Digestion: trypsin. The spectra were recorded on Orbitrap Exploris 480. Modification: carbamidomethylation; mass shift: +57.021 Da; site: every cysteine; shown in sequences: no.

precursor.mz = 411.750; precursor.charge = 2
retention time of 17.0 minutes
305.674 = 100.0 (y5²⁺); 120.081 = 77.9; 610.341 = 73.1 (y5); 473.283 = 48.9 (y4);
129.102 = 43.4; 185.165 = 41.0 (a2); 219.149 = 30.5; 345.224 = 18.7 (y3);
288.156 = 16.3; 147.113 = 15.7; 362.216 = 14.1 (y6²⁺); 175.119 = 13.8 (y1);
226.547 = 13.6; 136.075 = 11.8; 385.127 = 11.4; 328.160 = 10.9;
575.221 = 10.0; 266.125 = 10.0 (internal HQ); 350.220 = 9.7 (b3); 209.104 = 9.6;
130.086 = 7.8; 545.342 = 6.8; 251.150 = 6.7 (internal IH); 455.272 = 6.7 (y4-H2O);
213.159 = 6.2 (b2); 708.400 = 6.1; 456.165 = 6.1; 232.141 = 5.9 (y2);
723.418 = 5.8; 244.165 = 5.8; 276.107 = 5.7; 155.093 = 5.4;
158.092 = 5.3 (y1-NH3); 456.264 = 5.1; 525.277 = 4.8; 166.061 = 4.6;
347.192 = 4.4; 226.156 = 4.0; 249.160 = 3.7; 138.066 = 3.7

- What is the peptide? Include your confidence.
  VIHQLGR, probability 99%

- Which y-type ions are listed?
  y1, y2, y3, y4, y5 and y6.

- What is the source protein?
  Sodium ion-translocating decarboxylase, beta subunit (Ferpe_1665, H9UDY0), residues 332 to 338.

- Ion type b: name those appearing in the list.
  b2 and b3.